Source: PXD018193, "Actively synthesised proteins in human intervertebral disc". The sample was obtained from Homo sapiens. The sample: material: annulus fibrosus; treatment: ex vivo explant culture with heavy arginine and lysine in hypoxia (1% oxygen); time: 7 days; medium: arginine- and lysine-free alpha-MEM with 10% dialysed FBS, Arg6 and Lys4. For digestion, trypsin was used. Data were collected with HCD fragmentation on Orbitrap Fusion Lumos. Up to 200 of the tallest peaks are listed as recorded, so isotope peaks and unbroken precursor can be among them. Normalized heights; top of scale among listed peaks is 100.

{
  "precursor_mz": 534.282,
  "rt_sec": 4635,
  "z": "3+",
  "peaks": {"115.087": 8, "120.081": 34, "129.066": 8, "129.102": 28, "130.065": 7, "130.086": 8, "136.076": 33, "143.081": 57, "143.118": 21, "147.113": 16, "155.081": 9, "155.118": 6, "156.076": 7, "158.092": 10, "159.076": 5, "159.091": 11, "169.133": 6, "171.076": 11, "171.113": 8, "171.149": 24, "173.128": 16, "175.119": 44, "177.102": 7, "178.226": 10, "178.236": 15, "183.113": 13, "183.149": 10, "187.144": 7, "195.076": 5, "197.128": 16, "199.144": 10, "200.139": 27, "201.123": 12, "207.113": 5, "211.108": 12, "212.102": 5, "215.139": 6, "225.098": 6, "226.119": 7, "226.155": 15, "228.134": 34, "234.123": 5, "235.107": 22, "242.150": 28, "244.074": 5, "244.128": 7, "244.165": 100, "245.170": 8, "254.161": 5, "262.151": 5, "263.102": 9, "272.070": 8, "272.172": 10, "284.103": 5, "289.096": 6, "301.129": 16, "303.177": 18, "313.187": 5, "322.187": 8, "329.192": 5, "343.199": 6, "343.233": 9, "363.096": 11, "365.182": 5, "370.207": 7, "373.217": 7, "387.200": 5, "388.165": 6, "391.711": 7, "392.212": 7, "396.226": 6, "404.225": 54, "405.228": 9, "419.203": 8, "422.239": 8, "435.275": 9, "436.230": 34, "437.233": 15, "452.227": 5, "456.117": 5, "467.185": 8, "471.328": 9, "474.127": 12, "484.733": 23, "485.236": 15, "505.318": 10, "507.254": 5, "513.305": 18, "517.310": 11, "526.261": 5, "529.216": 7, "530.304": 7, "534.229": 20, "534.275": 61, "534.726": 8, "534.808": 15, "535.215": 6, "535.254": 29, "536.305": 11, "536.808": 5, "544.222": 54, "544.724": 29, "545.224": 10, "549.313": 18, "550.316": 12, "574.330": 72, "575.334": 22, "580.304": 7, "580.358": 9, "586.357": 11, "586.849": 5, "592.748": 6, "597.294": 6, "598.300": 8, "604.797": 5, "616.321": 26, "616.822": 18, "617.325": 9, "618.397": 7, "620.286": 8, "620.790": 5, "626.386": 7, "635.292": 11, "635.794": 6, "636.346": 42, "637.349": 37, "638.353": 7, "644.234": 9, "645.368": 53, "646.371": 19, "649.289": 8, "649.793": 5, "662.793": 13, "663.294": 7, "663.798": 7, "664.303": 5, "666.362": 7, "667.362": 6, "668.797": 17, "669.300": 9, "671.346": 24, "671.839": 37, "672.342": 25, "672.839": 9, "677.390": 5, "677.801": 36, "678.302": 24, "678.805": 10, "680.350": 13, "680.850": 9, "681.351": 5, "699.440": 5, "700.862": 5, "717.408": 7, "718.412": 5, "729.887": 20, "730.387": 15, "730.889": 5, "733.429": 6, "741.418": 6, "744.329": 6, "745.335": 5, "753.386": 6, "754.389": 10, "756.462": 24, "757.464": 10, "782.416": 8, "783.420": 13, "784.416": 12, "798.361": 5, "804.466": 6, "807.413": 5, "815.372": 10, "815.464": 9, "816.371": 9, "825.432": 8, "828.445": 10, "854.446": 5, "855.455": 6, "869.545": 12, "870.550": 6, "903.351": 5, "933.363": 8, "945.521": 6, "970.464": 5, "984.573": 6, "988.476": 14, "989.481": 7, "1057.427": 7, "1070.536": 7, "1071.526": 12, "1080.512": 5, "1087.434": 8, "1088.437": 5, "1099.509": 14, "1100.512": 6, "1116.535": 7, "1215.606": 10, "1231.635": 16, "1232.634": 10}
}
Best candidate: (+43.01)-VVQC(+57.02)SDLGLDKVPK
Match probability: 90%
Mods: carbamylation on the N-terminus and carbamidomethylation on C4; Chemical formula: C68H117N19O23S; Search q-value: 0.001; Protein match: Decorin (DCN, P07585); Protein positions: 64-77; Measured neutral mass: 1599.824 Da; Residues whose order the peaks leave open: none
Peaks accounted for:
  115.09 a_1
  129.10 y_1-H2O
  130.09 y_1-NH3
  143.08 b_1
  147.11 y_1
  226.16 y_2-H2O
  242.15 b_2
  244.17 y_2
  245.17 y_2 13C
  343.20 DKV internal
  343.23 y_3
  363.10 C(+57.02)SD internal
  370.21 b_3
  388.17 VQC(+57.02) internal
  435.28 y_8 2+
  471.33 y_4
  536.31 y_10 2+
  536.81 y_10 2+ 13C
  586.36 y_5
  616.32 y_11 2+
  616.82 y_11 2+ 13C
  617.33 y_11 2+ 13C2
  671.35 y_12-H2O 2+
  671.84 y_12-NH3 2+
  672.34 y_12-NH3 2+ 13C
  672.84 y_12-NH3 2+ 13C2
  680.35 y_12 2+
  680.85 y_12 2+ 13C
  681.35 y_12 2+ 13C2
  699.44 y_6
  729.89 y_13 2+
  730.39 y_13 2+ 13C
  730.89 y_13 2+ 13C2
  756.46 y_7
  757.46 y_7 13C
  869.55 y_8
  870.55 y_8 13C
  984.57 y_9
  1231.64 y_11
  1232.63 y_11 13C